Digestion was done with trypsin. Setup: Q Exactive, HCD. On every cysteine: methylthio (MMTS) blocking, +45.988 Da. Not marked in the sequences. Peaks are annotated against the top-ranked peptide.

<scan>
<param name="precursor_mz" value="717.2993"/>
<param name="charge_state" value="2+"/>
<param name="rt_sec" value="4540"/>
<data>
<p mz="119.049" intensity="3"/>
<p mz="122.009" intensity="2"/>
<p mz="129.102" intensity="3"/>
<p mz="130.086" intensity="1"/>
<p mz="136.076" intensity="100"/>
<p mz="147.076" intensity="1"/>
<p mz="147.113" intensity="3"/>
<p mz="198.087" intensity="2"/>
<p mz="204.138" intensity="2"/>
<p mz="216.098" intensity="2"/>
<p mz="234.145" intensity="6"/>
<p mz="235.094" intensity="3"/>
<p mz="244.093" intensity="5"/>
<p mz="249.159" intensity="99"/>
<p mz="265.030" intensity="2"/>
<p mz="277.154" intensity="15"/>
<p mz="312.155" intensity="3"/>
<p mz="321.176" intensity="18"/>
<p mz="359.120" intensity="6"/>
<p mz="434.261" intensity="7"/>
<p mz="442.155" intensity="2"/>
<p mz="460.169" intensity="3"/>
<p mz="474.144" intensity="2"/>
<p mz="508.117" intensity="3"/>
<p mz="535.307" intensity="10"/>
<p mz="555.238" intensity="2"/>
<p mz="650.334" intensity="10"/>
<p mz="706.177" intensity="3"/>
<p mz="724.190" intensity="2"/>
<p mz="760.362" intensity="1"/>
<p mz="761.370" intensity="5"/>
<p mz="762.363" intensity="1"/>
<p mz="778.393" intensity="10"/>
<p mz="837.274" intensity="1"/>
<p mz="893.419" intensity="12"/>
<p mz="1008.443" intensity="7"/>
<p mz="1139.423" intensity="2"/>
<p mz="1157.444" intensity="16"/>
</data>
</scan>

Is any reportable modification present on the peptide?
Yes, the peptide is modified: deamidation on N5.

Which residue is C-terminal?
K, lysine.

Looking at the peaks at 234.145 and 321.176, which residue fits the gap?
The difference is 87.031, which corresponds to serine (S), residue mass 87.032.

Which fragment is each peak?
- y(1)-H2O, 129.102
- y(1)-NH3, 130.086
- immonium Y, 136.076
- y(1), 147.113
- N[Deamidated]Q-CO internal, 216.098
- y(2), 234.145
- N[Deamidated]Q internal, 244.093
- a(2), 249.159
- CD internal, 265.030
- b(2), 277.154
- y(3), 321.176
- DN[Deamidated]Q internal, 359.120
- y(4), 434.261
- N[Deamidated]QDT internal, 460.169
- DN[Deamidated]QD internal, 474.144
- CDN[Deamidated]Q internal, 508.117
- y(5), 535.307
- y(6), 650.334
- y(7)-NH3, 761.370
- y(7), 778.393
- y(8), 893.419
- y(9), 1008.443
- y(10)-H2O, 1139.423
- y(10), 1157.444

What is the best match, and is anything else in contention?
YICDN[Deamidated]QDTISSK
Probability correct: 0.98

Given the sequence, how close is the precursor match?
Referenced to the computed m/z of 717.2998, the error is -0.7 ppm.